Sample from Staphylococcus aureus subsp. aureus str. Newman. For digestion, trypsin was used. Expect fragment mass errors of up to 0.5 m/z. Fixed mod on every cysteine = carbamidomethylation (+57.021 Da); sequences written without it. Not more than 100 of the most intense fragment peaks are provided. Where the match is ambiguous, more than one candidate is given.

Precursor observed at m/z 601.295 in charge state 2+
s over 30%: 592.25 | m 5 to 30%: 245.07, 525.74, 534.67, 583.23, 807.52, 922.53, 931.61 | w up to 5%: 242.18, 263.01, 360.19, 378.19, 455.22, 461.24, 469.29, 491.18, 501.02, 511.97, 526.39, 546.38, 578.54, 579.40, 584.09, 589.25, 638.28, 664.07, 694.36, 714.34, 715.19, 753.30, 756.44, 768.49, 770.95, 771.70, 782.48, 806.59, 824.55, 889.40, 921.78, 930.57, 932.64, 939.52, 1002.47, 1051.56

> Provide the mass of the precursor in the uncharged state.
In daltons, 1200.575, from (m/z − 1.00728) × 2.

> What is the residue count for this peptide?
Residues: 10.

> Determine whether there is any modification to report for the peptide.
Yes, report a heavy SILAC label on K4.

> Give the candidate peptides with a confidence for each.
QAIK[+8.0142]DFLDED
Conf.: almost certain, 99%

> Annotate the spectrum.
245.07 y2-H2O | 360.19 y3-H2O | 378.19 y3 | 491.18 y4 | 592.25 parent-H2O++ | 694.36 b6-NH3 | 807.52 b7-NH3 | 824.55 b7 | 889.40 y7 | 922.53 b8-NH3 | 939.52 b8 | 1002.47 y8 | 1051.56 b9-NH3